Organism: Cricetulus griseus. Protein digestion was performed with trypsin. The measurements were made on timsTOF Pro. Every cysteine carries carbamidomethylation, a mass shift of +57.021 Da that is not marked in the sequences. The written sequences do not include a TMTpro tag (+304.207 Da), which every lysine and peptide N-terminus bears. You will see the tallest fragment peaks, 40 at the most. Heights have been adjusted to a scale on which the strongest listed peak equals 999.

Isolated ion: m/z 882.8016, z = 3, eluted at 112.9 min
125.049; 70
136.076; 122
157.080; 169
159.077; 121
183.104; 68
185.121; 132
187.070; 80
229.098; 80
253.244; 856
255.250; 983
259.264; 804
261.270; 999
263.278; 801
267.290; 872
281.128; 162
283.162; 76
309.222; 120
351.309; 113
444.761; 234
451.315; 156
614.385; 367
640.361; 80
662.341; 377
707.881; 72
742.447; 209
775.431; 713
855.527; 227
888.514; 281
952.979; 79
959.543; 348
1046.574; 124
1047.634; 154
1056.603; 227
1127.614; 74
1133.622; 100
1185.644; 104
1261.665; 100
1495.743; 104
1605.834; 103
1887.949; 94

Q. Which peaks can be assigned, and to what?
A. y1 at 451.315, y2 at 614.385, y3 at 742.447, y4 at 855.527, y6 at 1056.603, b4 at 662.341, b5 at 775.431, b6 at 888.514, b7 at 959.543, b8 at 1046.574, b9 at 1133.622, b11 at 1261.665, y11-H2O at 1495.743, b17-NH3 at 1887.949, immonium Y at 136.076

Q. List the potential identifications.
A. AGNDLIASSAGEEASNLQYK
Match probability: 0.99

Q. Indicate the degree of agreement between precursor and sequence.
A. Since the calculated m/z is 882.8004, the error works out to +1.4 ppm.